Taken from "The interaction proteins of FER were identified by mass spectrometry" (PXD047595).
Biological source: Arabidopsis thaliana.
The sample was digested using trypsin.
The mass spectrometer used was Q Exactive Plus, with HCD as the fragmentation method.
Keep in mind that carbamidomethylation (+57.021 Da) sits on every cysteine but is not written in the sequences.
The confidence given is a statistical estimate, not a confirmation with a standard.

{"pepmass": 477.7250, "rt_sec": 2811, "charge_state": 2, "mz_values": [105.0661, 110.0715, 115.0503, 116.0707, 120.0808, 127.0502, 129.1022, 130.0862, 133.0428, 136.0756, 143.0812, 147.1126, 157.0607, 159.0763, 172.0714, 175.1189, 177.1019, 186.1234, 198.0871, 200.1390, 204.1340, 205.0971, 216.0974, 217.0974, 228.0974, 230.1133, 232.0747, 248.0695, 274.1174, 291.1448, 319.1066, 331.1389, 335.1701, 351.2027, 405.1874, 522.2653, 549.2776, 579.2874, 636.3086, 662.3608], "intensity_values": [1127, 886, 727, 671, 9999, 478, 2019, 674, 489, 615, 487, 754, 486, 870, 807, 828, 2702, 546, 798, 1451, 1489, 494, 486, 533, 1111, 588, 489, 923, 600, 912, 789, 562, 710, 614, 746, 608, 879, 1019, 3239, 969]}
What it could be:
1. GGGFGGGGGFGK (99%)
Modified residues: none
Calculated monoisotopic mass: 953.4355 Da
Error: -0.1 ppm
Intensity explained: 57%
Bonds covered: 8 of 11
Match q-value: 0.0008
Protein: Transmembrane protein (KRATOS, Q9LW52)
Order not fixed by the main ion series: none
Peak labels: 115.0503 is b2; 120.0808 is imm. F; 129.1022 is y1-H2O; 130.0862 is y1-NH3; 147.1126 is y1; 172.0714 is b3; 177.1019 is int. GF-CO; 186.1234 is y2-H2O; 204.1340 is y2; 205.0971 is int. GF; 351.2027 is y3; 522.2653 is y6; 579.2874 is y7; 636.3086 is y8